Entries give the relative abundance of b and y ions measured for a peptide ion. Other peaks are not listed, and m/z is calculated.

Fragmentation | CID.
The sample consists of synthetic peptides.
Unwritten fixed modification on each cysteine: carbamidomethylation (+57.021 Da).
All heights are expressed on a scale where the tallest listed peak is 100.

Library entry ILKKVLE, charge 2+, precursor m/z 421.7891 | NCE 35
[148.060, 9] "y1"
[227.175, 23] "b2"
[242.186, 1] "b4++"
[261.145, 7] "y2"
[308.705, 6] "y5++"
[348.263, 9] "b6++"
[355.270, 1] "b3"
[360.213, 2] "y3"
[365.247, 23] "y6++"
[483.365, 2] "b4"
[488.308, 12] "y4"
[582.434, 10] "b5"
[616.403, 100] "y5"
[695.518, 24] "b6"
[729.487, 20] "y6"

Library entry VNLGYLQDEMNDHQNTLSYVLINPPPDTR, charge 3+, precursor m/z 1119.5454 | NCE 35
[488.246, 2] "y4"
[585.299, 6] "y5"
[682.352, 79] "y6"
[796.395, 42] "y7"
[829.367, 1] "b14++"
[903.457, 1] "b8"
[909.479, 14] "y8"
[914.484, 1] "y16++"
[936.913, 1] "b16++"
[983.013, 2] "y17++"
[993.455, 5] "b17++"
[1022.563, 17] "y9"
[1032.500, 2] "b9"
[1036.971, 1] "b18++"
[1040.526, 2] "y18++"
[1097.548, 6] "y19++"
[1168.037, 19] "b20++"
[1224.579, 28] "b21++"
[1281.121, 22] "b22++"
[1284.695, 4] "y11"
[1338.142, 100] "b23++"
[1349.132, 2] "y23++"
[1371.727, 4] "y12"
[1386.668, 8] "b24++"
[1405.674, 5] "y24++"
[1487.206, 2] "y25++"
[1515.717, 3] "y26++"
[1541.235, 5] "b27++"
[1572.259, 1] "y27++"

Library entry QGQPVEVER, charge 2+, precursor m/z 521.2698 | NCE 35
[175.119, 2] "y1"
[186.087, 4] "b2"
[304.162, 18] "y2"
[314.146, 26] "b3"
[364.701, 40] "y6++"
[403.230, 23] "y3"
[428.730, 6] "y7++"
[510.267, 2] "b5"
[532.273, 42] "y4"
[631.341, 4] "y5"
[639.310, 2] "b6"
[728.394, 100] "y6"
[856.452, 4] "y7"
[913.474, 1] "y8"

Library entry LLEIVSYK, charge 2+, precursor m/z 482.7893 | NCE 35
[227.175, 32] "b2"
[310.176, 2] "y2"
[356.218, 9] "b3"
[397.208, 10] "y3"
[426.247, 1] "y7++"
[469.302, 5] "b4"
[496.277, 11] "y4"
[568.370, 4] "b5"
[609.361, 19] "y5"
[738.403, 100] "y6"
[851.487, 7] "y7"

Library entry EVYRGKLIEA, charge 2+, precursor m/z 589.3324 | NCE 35
[219.098, 13] "y2"
[229.118, 6] "b2"
[332.182, 11] "y3"
[423.745, 7] "b7++"
[445.266, 7] "y4"
[475.277, 12] "y8++"
[480.287, 21] "b8++"
[524.811, 20] "y9++"
[544.809, 49] "b9++"
[548.283, 12] "b4"
[573.361, 2] "y5"
[605.304, 5] "b5"
[630.382, 6] "y6"
[733.399, 37] "b6"
[786.483, 4] "y7"
[846.483, 50] "b7"
[949.547, 14] "y8"
[959.567, 100] "b8"